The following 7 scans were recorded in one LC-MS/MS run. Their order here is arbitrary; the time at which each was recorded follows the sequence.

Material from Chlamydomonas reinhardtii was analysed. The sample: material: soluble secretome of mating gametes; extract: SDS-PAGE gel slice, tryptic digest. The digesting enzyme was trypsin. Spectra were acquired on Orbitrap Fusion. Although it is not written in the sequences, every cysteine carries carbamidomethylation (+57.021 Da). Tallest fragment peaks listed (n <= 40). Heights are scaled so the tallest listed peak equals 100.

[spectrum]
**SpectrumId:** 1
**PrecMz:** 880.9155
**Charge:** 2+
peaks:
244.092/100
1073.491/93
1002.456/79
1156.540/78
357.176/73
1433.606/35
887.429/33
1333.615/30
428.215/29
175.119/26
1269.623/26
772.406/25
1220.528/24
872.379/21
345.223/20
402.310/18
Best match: DQLALM(+15.99)ADDQNNAVAR (99%)
Explained peaks: {"y1": 175.119, "b2": 244.092, "y3": 345.223, "b3": 357.176, "b4": 428.215, "y7": 772.406, "y8": 887.429, "y9": 1002.456, "y10": 1073.491, "y11": 1220.528, "y12-CH4SO": 1269.623, "y12": 1333.615}
Recorded at 61.6 min

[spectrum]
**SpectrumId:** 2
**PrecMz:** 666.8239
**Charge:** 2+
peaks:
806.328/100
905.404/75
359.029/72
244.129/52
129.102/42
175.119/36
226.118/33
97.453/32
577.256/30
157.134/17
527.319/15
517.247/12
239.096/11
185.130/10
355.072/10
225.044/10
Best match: ALDKVNDEASDR (99%)
Explained peaks: {"a2": 157.134, "y1": 175.119, "b2": 185.130, "DK internal": 244.129, "y9^2+": 517.247, "b5": 527.319, "y5": 577.256, "y7": 806.328, "y8": 905.404}
Recorded at 27.8 min

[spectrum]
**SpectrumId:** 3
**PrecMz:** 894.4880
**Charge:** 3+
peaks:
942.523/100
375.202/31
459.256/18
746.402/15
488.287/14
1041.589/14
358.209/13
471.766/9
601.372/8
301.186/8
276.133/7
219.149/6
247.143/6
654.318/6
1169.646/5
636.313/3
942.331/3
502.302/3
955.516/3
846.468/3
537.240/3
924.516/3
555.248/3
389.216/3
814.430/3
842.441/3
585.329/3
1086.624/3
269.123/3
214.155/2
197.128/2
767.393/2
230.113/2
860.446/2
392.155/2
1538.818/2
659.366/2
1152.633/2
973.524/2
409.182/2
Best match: VFQILGDSLLGPNGTQVPVSSITGPGK (99%)
Explained peaks: {"VP internal": 197.128, "a2": 219.149, "TQ internal": 230.113, "b2": 247.143, "GPN internal": 269.123, "FQ internal": 276.133, "y3": 301.186, "y4": 358.209, "b3": 375.202, "FQI internal": 389.216, "y5": 459.256, "y10^2+": 471.766, "b4": 488.287, "FQIL internal": 502.302, "y12^2+": 585.329, "b5": 601.372, "y7": 659.366, "y8": 746.402, "b8-H2O": 842.441, "b8": 860.446, "y10-H2O": 924.516, "y10": 942.523, "b9-H2O": 955.516, "b9": 973.524, "y11": 1041.589, "b10": 1086.624, "y12-NH3": 1152.633, "y12": 1169.646, "y16": 1538.818}
Recorded at 132.2 min

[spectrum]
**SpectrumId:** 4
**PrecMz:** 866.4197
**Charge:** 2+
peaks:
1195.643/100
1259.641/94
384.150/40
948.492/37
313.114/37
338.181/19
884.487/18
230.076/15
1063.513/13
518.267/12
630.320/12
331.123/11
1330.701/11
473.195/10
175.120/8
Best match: NDTAAPVDGLM(+15.99)IQTNR (99%)
Explained peaks: {"y1": 175.120, "b2": 230.076, "b3-H2O": 313.114, "b3": 331.123, "b4-H2O": 384.150, "b5": 473.195, "y4": 518.267, "y11^2+": 630.320, "y8-CH4SO": 884.487, "y8": 948.492, "y9": 1063.513, "y11-CH4SO": 1195.643, "y11": 1259.641, "y12": 1330.701}
Recorded at 73.3 min

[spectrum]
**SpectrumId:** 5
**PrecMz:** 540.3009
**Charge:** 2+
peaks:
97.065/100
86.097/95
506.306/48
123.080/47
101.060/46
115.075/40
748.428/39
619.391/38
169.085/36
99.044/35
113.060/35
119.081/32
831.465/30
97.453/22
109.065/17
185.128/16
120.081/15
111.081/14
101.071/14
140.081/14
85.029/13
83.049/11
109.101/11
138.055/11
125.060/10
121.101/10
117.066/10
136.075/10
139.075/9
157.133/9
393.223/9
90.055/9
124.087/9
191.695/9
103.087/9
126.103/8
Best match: LAM(+15.99)ELLFAR (99%)
Explained peaks: {"L/I immonium": 86.097, "F immonium": 120.081, "a2": 157.133, "b2": 185.128, "y3": 393.223, "y4": 506.306, "y5": 619.391, "y6": 748.428, "y7-CH4SO": 831.465}
Recorded at 91.1 min

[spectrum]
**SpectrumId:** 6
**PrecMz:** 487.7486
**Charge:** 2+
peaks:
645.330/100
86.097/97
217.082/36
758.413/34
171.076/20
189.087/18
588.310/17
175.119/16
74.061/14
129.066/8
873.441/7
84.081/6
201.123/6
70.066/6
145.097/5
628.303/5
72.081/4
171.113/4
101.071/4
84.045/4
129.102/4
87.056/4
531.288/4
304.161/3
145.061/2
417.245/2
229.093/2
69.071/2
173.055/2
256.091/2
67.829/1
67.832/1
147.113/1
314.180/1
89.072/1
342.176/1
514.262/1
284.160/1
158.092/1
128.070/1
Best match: TDIGGNIER (99%)
Explained peaks: {"a1": 74.061, "E-H2O immonium": 84.045, "L/I immonium": 86.097, "N immonium": 87.056, "y1-NH3": 158.092, "IG internal": 171.113, "y1": 175.119, "a2": 189.087, "b2": 217.082, "GGN internal": 229.093, "y2": 304.161, "IGGN internal": 342.176, "y3": 417.245, "y4-NH3": 514.262, "y4": 531.288, "y5": 588.310, "y6-NH3": 628.303, "y6": 645.330, "y7": 758.413, "y8": 873.441}
Recorded at 40.4 min

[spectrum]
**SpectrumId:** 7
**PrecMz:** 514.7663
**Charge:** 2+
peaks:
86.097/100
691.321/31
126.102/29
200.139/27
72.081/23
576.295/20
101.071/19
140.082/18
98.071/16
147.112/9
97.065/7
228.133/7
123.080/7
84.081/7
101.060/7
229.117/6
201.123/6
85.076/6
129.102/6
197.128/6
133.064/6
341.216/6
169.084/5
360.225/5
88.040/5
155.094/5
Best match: (-17.03)-QLLDSENVK (99%)
Explained peaks: {"V immonium": 72.081, "K-NH3 immonium": 84.081, "L/I immonium": 86.097, "D immonium": 88.040, "Q immonium": 101.071, "y1-H2O": 129.102, "y1": 147.112, "a2": 197.128, "LD-CO internal": 201.123, "LD internal": 229.117, "y3": 360.225, "y5": 576.295, "y6": 691.321}
Recorded at 73.0 min